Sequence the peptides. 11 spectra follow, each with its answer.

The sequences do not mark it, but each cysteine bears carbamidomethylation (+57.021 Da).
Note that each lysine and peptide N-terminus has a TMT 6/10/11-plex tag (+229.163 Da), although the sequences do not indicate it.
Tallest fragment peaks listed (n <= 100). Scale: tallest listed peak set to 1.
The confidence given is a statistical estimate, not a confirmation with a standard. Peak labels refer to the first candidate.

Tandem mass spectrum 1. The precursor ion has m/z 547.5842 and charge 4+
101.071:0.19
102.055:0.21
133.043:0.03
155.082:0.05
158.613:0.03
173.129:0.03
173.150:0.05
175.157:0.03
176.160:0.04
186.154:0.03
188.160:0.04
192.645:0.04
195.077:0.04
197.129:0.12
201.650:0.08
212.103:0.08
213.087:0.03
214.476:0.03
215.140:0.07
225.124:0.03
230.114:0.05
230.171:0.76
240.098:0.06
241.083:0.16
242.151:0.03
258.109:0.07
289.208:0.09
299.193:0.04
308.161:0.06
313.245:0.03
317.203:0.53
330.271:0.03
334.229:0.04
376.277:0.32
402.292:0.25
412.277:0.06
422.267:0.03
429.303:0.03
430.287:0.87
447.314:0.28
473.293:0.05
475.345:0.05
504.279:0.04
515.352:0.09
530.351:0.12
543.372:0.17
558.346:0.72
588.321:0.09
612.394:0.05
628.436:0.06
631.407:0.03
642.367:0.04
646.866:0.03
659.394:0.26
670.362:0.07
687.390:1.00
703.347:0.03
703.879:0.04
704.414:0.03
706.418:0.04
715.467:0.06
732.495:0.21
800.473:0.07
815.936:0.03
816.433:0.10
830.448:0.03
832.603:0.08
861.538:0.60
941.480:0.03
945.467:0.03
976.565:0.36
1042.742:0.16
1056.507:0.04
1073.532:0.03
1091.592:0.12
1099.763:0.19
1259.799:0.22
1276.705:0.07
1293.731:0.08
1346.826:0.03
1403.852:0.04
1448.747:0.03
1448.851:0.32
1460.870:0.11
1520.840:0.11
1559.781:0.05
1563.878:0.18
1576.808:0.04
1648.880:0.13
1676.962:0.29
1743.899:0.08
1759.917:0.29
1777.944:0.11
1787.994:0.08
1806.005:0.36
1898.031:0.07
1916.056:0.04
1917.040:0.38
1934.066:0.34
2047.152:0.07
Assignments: {"376.277": "y1", "475.345": "y2", "832.603": "y3", "1042.742": "y5", "1099.763": "y6", "1259.799": "y7", "1346.826": "y8", "1403.852": "y9", "1460.870": "y10", "317.203": "b1", "430.287": "b2", "543.372": "b3", "412.277": "b2-H2O", "612.394": "b4-H2O", "289.208": "a1", "402.292": "a2", "212.103": "PGG internal", "133.043": "Imm-C(cam)", "230.171": "tag ion"}
Sequence: SILSPGGSCGPIKVK
Certainty: firm
Competing matches: -
Calculated mass: 2186.3065 Da
Mass error: +0.5 ppm
Residues the ladder does not order: S4-P5, P11-I12

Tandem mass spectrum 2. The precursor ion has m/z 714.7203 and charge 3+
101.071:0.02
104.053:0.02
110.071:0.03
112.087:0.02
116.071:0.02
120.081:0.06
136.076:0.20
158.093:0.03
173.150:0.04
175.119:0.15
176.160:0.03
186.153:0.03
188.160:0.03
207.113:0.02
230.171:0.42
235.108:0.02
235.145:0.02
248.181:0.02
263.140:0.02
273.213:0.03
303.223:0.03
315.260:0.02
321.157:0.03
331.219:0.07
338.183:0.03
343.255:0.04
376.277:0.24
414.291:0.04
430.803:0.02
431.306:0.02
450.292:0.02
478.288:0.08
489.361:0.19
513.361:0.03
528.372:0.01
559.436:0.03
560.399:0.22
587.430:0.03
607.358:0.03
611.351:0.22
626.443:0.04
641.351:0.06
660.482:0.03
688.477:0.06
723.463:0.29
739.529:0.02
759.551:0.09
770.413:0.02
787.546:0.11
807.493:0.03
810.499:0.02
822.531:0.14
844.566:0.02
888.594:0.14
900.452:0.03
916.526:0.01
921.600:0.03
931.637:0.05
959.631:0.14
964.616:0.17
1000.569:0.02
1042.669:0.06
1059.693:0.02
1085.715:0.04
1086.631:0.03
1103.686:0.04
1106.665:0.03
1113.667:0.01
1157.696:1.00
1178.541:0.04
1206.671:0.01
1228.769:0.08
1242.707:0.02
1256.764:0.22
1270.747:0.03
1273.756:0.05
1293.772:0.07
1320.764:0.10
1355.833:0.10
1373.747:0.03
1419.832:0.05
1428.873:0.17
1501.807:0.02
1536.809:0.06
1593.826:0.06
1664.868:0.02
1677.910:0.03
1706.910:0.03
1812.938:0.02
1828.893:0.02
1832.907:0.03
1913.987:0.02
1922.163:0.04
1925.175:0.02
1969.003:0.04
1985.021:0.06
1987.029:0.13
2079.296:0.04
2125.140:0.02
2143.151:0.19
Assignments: {"175.119": "y1", "338.183": "y2", "607.358": "y5", "964.616": "y6", "1242.707": "y8", "1373.747": "y9", "1501.807": "y10", "1664.868": "y11", "331.219": "b1", "478.288": "b2", "641.351": "b3", "900.452": "b5", "1178.541": "b7", "158.093": "y1-NH3", "321.157": "y2-NH3", "303.223": "a1", "450.292": "a2", "101.071": "Imm-Q", "104.053": "Imm-M", "112.087": "Imm-R-NH3", "120.081": "Imm-F", "136.076": "Imm-Y", "230.171": "tag ion"}
Sequence: TFYQMYDKGLVYR
Certainty: firm
Competing matches: -
Calculated mass: 2141.1385 Da
Mass error: +0.3 ppm
Residues the ladder does not order: Y6-D7, G9-V11

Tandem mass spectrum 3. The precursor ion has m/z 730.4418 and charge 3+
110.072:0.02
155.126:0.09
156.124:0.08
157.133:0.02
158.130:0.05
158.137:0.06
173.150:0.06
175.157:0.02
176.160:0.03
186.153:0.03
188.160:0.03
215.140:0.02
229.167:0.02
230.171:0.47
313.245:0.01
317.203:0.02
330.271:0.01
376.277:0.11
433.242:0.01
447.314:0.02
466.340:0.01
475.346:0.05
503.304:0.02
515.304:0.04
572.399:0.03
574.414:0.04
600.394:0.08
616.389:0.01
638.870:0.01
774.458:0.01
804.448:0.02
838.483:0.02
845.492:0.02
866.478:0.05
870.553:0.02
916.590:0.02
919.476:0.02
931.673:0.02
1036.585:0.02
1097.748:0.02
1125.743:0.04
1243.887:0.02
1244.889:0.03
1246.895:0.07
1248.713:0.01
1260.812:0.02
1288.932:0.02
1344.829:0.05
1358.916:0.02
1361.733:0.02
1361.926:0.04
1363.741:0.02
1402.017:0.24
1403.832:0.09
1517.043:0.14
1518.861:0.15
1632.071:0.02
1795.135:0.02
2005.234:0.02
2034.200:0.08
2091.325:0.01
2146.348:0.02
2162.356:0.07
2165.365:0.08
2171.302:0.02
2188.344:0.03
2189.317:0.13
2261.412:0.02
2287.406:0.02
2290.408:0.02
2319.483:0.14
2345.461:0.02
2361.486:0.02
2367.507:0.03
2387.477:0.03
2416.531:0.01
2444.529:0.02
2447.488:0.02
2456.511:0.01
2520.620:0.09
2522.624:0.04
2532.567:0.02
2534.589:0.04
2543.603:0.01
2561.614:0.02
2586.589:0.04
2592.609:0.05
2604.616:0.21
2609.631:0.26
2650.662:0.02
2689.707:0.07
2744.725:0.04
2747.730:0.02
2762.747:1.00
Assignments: {"376.277": "y1", "447.314": "y2", "1344.829": "y8", "317.203": "b1", "503.304": "b3", "616.389": "b4", "774.458": "b6", "845.492": "b7", "2189.317": "p", "230.171": "tag ion"}
Sequence: SVSLTGAPESVQKAK
Certainty: good
Competing matches: -
Calculated mass: 2188.3036 Da
Mass error: +0.0 ppm
Residues the ladder does not order: V2-S3, T5-G6, P8-K13

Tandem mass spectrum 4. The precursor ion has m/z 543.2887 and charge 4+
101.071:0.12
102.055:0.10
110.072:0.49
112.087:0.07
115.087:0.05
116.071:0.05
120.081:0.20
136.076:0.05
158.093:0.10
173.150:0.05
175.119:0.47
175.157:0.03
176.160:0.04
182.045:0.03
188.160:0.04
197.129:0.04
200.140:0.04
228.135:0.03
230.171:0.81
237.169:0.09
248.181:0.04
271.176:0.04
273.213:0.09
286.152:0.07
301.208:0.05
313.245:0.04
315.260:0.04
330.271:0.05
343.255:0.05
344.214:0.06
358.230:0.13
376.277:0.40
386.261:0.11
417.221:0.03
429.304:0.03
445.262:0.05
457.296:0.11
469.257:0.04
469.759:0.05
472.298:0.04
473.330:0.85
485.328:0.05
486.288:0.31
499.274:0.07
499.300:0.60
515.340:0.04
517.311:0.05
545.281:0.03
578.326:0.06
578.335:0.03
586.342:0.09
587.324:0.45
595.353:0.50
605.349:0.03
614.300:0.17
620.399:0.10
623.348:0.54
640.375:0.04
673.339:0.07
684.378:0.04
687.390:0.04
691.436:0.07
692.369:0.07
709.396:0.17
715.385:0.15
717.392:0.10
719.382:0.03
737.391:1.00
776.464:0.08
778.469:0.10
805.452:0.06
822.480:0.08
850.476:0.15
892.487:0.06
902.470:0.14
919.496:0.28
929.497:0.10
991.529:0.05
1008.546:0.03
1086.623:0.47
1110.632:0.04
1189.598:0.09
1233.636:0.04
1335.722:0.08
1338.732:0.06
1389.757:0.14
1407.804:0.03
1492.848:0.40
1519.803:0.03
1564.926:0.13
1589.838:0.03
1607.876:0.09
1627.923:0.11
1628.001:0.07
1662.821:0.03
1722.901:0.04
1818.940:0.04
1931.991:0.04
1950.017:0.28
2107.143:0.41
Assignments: {"175.119": "y1", "517.311": "y4", "717.392": "y6", "1492.848": "y10", "1607.876": "y11", "1722.901": "y12", "301.208": "b1", "1338.732": "b7", "158.093": "y1-NH3", "271.176": "y2-NH3", "499.300": "y4-H2O", "499.274": "b3-CH4SO", "614.300": "b4-CH4SO", "587.324": "b6-H2O++", "1389.757": "b8-CH4SO", "1589.838": "b10-CH4SO", "1818.940": "b12-CH4SO", "273.213": "a1", "101.071": "Imm-Q", "102.055": "Imm-E", "112.087": "Imm-R-NH3", "120.081": "Imm-F", "230.171": "tag ion"}
Sequence: AM(ox)DDKRFDEATQLR
Certainty: firm
Competing matches: -
Calculated mass: 2169.1254 Da
Mass error: +0.1 ppm
Residues the ladder does not order: K5-F7, E9-A10, T11-L13

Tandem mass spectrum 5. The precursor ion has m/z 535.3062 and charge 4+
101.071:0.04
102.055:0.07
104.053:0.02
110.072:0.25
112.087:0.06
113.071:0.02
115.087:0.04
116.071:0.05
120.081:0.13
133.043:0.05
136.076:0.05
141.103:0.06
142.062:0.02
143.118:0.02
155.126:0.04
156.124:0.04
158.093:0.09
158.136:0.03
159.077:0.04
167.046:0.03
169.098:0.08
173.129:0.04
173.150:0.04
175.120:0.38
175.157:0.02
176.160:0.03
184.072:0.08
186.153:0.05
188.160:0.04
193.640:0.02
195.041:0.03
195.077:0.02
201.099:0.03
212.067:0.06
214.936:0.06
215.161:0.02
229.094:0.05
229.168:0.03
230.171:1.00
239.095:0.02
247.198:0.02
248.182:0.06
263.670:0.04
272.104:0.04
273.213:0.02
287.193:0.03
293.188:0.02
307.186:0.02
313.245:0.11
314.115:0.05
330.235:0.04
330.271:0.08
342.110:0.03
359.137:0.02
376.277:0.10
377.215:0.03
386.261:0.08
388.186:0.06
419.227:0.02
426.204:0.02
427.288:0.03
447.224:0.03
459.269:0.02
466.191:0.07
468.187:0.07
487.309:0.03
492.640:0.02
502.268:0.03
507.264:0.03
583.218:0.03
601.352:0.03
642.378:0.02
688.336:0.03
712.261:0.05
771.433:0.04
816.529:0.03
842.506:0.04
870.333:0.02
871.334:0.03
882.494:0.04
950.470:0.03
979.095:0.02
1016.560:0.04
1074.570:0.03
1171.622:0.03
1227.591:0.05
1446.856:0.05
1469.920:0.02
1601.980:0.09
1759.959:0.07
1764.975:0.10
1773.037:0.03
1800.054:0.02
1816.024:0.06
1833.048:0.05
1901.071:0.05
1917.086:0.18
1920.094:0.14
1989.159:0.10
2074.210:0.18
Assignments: {"175.120": "y1", "459.269": "y4", "816.529": "y5", "287.193": "b1", "447.224": "b2", "158.093": "y1-NH3", "1016.560": "b5-CH4SO", "419.227": "a2", "101.071": "Imm-Q", "102.055": "Imm-E", "104.053": "Imm-M", "112.087": "Imm-R-NH3", "133.043": "Imm-C(cam)", "230.171": "tag ion"}
Sequence: GCM(ox)EKIEKGQVR
Certainty: good
Competing matches: -
Calculated mass: 2137.1956 Da
Mass error: +0.0 ppm
Residues the ladder does not order: M3-E7, G9-V11

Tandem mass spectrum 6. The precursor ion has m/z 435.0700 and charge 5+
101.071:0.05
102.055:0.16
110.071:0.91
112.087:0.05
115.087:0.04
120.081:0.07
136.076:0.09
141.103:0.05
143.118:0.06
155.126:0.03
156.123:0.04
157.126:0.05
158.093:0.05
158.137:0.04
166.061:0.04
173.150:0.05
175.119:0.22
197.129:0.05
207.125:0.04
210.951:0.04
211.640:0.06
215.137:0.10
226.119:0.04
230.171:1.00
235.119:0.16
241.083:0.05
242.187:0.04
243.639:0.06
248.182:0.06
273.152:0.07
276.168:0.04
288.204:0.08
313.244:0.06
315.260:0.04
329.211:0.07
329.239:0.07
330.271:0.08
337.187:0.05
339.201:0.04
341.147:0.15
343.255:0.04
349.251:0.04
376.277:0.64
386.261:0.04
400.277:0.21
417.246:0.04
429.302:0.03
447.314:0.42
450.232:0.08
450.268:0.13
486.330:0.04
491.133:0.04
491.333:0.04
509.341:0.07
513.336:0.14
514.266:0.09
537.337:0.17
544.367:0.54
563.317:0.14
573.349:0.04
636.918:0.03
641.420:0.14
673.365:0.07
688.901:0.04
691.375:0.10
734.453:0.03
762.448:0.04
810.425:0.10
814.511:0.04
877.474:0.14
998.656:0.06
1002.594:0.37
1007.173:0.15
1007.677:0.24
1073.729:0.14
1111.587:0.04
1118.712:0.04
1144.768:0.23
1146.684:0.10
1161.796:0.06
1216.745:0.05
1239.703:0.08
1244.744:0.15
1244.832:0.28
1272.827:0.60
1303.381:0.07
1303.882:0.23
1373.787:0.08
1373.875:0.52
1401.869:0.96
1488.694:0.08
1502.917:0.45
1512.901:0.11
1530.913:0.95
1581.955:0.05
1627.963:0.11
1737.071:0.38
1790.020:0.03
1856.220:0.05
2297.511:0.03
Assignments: {"376.277": "y1", "447.314": "y2", "544.367": "y3", "641.420": "y4", "1073.729": "b3", "1144.768": "b4", "1272.827": "b5", "636.918": "b5++", "1401.869": "b6", "1530.913": "b7", "1627.963": "b8", "429.302": "y2-H2O", "1512.901": "b7-H2O", "1244.832": "a5", "1373.875": "a6", "1502.917": "a7", "101.071": "Imm-Q", "102.055": "Imm-E", "230.171": "tag ion"}
Sequence: KEKAQEEPPAK
Certainty: firm
Competing matches: -
Calculated mass: 2170.3133 Da
Mass error: +0.1 ppm
Residues the ladder does not order: K1-K3

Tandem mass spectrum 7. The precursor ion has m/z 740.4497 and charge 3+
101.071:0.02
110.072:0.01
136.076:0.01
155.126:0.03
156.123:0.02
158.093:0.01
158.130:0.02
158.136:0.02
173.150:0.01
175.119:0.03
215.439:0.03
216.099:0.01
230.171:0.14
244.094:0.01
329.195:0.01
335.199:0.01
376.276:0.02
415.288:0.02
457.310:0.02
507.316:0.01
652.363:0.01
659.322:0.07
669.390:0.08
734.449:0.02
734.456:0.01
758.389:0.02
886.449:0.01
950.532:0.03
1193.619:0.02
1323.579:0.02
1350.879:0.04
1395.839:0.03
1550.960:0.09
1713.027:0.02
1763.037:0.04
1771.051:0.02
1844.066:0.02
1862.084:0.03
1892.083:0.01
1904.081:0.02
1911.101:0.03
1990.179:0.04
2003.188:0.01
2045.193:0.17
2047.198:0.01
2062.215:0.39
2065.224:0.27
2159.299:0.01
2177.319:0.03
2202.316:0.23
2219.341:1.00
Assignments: {"376.276": "y1", "507.316": "y2", "1350.879": "y5", "1550.960": "y7", "1763.037": "y9", "457.310": "b2", "669.390": "b4", "335.199": "b4++", "1713.027": "b9", "1844.066": "b10", "652.363": "b4-NH3", "734.449": "p-H2O+++", "2219.341": "p", "230.171": "tag ion"}
Sequence: ARPDAEKKEMK
Certainty: good
Competing matches: -
Calculated mass: 2218.3279 Da
Mass error: -0.3 ppm
Residues the ladder does not order: A1-R2, P3-D4, A5-E6, K7-E9

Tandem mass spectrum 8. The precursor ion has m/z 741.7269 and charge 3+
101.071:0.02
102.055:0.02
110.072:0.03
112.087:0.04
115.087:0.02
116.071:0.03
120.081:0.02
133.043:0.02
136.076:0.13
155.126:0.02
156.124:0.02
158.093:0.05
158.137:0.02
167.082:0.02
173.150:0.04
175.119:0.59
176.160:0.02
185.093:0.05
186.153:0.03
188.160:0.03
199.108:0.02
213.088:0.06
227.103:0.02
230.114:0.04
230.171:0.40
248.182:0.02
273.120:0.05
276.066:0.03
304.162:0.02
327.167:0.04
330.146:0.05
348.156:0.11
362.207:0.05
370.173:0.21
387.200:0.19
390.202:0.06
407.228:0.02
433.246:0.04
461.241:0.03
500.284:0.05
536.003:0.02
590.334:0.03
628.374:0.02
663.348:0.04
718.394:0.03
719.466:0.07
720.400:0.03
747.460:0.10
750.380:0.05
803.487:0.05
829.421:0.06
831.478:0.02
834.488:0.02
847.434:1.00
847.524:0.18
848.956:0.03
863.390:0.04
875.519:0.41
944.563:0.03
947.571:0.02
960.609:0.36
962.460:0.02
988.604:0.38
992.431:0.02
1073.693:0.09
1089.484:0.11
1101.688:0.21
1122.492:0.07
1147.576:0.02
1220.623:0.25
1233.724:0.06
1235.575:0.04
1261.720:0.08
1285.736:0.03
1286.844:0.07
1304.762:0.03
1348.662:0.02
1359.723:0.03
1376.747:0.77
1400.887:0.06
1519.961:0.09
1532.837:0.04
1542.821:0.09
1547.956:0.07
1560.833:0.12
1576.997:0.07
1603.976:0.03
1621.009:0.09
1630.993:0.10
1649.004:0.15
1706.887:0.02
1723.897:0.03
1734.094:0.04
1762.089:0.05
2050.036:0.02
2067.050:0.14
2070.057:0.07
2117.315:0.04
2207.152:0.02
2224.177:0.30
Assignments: {"175.119": "y1", "387.200": "y3", "500.284": "y4", "663.348": "y5", "750.380": "y6", "847.434": "y7", "962.460": "y8", "1122.492": "y9", "1235.575": "y10", "1348.662": "y11", "390.202": "b1", "747.460": "b2", "875.519": "b3", "988.604": "b4", "1101.688": "b5", "1261.720": "b6", "1376.747": "b7", "1560.833": "b9", "1723.897": "b10", "158.093": "y1-NH3", "273.120": "y2-NH3", "370.173": "y3-NH3", "829.421": "y7-H2O", "1359.723": "b7-NH3", "1542.821": "b9-H2O", "362.207": "a1", "719.466": "a2", "847.524": "a3", "960.609": "a4", "1073.693": "a5", "1233.724": "a6", "1532.837": "a9", "167.082": "PS-H2O internal", "185.093": "PS internal", "213.088": "DP internal", "276.066": "CD internal", "330.146": "PSY-H2O internal", "348.156": "PSY internal", "461.241": "PSYI internal", "101.071": "Imm-Q", "112.087": "Imm-R-NH3", "133.043": "Imm-C(cam)", "136.076": "Imm-Y", "230.171": "tag ion"}
Sequence: CKQLICDPSYIPDR
Certainty: firm
Competing matches: -
Calculated mass: 2222.1593 Da
Mass error: -0.2 ppm
Residues the ladder does not order: P12-D13

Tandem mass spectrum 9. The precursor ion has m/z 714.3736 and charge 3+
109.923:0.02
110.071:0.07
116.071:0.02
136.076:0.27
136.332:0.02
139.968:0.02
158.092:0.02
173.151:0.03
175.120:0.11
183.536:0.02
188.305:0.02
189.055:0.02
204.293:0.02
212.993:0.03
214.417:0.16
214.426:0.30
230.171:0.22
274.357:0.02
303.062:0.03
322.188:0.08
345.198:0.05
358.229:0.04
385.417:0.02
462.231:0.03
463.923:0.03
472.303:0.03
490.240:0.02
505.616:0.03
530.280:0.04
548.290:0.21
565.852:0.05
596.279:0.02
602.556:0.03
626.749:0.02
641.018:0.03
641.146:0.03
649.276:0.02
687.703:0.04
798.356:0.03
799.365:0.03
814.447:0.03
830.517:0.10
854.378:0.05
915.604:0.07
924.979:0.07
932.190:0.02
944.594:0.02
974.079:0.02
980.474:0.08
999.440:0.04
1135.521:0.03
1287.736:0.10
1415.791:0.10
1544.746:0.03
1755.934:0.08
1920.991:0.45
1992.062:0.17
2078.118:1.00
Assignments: {"175.120": "y1", "322.188": "y2", "854.378": "y6", "345.198": "b1", "830.517": "b4", "472.303": "b5++", "1287.736": "b8", "1415.791": "b9", "158.092": "y1-NH3", "1755.934": "b12-CH4SO", "230.171": "tag ion"}
Sequence: DAKGISQEQM(ox)QEFR
Certainty: good
Competing matches: -
Calculated mass: 2140.0988 Da
Mass error: +0.1 ppm
Residues the ladder does not order: A2-G4, S6-E8, M10-E12

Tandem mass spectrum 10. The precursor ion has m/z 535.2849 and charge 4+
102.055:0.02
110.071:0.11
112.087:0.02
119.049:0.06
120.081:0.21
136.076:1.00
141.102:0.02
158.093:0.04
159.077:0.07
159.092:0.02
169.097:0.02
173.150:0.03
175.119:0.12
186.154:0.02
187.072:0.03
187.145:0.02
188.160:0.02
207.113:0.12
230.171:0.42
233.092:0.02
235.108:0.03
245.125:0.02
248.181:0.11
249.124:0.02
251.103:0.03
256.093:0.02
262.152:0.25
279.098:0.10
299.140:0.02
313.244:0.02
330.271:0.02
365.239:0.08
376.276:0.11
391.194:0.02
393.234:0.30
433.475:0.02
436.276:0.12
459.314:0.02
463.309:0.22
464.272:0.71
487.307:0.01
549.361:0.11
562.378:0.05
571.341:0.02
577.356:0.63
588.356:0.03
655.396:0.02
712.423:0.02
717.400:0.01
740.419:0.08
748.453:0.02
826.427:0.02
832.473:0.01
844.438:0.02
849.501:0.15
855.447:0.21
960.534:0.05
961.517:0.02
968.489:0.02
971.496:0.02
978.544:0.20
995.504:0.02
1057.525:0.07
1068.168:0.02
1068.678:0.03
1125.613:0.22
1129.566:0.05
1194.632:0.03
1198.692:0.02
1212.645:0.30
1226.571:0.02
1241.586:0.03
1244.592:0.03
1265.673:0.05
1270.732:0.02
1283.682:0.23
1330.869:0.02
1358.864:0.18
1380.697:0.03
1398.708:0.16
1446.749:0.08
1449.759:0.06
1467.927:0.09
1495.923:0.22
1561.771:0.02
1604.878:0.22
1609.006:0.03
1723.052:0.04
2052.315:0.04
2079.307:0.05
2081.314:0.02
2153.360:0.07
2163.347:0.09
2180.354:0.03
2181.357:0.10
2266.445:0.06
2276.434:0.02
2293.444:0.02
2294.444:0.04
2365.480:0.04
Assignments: {"175.119": "y1", "262.152": "y2", "391.194": "y3", "748.453": "y4", "849.501": "y5", "978.544": "y6", "1125.613": "y7", "1212.645": "y8", "1283.682": "y9", "1398.708": "y10", "1561.771": "y11", "393.234": "b1", "464.272": "b2", "577.356": "b3", "740.419": "b4", "855.447": "b5", "158.093": "y1-NH3", "245.125": "y2-NH3", "832.473": "y5-NH3", "960.534": "y6-H2O", "961.517": "y6-NH3", "1194.632": "y8-H2O", "1265.673": "y9-H2O", "1380.697": "y10-H2O", "995.504": "b7-H2O", "365.239": "a1", "436.276": "a2", "549.361": "a3", "712.423": "a4", "159.077": "AS internal", "187.072": "DA internal", "207.113": "SF-CO internal", "235.108": "SF internal", "251.103": "YD-CO internal", "279.098": "YD internal", "459.314": "TK internal", "487.307": "KE internal", "588.356": "ETK internal", "717.400": "ETKE internal", "102.055": "Imm-E", "112.087": "Imm-R-NH3", "120.081": "Imm-F", "136.076": "Imm-Y", "230.171": "tag ion"}
Sequence: YALYDASFETKESR
Certainty: firm
Competing matches: -
Calculated mass: 2137.1097 Da
Mass error: +0.4 ppm
Residues the ladder does not order: none

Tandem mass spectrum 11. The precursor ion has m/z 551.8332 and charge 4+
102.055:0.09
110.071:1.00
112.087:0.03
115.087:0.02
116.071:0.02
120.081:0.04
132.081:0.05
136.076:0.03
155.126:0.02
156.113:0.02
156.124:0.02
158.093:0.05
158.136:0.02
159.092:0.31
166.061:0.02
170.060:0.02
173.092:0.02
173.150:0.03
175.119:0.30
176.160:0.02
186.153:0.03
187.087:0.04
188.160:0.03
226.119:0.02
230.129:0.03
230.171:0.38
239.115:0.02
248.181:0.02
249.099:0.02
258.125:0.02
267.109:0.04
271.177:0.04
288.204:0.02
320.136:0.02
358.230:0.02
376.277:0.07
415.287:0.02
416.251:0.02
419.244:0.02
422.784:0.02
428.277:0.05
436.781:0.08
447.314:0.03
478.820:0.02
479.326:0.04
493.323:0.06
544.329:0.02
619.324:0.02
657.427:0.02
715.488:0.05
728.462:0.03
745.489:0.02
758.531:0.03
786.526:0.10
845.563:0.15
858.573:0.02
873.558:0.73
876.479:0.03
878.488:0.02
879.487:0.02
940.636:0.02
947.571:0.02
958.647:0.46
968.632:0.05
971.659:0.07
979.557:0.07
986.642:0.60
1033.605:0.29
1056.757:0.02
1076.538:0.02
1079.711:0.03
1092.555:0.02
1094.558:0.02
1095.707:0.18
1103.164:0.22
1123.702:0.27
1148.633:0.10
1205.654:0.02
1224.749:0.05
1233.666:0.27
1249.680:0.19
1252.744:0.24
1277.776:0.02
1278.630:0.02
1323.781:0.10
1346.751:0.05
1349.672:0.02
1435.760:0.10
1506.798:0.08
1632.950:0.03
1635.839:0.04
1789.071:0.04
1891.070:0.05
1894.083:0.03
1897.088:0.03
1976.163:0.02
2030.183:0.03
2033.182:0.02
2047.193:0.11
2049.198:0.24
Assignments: {"175.119": "y1", "745.489": "y5", "858.573": "y6", "971.659": "y7", "1789.071": "y13", "416.251": "b1", "947.571": "b4", "1233.666": "b7", "1346.751": "b8", "158.093": "y1-NH3", "657.427": "y4-NH3", "728.462": "y5-NH3", "112.087": "Imm-R-NH3", "159.092": "Imm-W", "230.171": "tag ion"}
Sequence: WSSKGNDIIAAAKR
Certainty: good
Competing matches: -
Calculated mass: 2203.3046 Da
Mass error: -0.4 ppm
Residues the ladder does not order: S2-K4, G5-D7, A10-K13

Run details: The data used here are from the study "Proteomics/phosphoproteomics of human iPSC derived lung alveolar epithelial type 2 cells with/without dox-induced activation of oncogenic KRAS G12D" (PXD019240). The origin of the sample is Homo sapiens. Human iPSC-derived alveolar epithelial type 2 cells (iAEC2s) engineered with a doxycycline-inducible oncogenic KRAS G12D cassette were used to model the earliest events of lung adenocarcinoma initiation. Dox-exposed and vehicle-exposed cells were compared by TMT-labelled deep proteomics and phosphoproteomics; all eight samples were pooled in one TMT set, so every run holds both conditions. enzyme=trypsin. Measurements were performed with Q Exactive HF-X as the instrument. The peak lists were processed by MaxQuant, which moves fragments of known charge to their 1+ m/z.